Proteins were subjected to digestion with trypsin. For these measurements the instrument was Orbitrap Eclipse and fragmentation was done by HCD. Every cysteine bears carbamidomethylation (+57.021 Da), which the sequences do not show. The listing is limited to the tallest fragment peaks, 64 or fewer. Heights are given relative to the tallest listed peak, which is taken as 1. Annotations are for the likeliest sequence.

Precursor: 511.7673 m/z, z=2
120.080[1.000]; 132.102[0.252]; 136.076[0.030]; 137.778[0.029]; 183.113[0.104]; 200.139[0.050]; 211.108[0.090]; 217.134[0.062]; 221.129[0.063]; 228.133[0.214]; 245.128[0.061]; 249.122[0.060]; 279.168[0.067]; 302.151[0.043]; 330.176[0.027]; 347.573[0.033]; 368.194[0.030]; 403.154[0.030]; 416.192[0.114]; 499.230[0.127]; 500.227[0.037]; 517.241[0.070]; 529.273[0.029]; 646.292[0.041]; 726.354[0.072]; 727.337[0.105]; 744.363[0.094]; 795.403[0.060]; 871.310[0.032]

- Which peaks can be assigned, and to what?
  * 132.102 = y1 +L
* 279.168 = y2 +F
* 795.403 = y7
* 228.133 = b2 +LN
* 529.273 = b5 +PFG
* 744.363 = b7 +NT
* 211.108 = b2-17
* 726.354 = b7-18
* 727.337 = b7-17
* 200.139 = a2
* 217.134 = int(PF-28)
* 221.129 = int(TF-28)
* 245.128 = int(PF)
* 249.122 = int(TF)
* 302.151 = int(PFG)
* 416.192 = int(NPFG)
* 517.241 = int(PFGNT)
* 120.080 = immonium F

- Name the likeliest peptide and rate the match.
  * LNPFGNTFL [98%]

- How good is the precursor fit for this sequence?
  By calculation the m/z is 511.7689, which means an error of -3.2 ppm.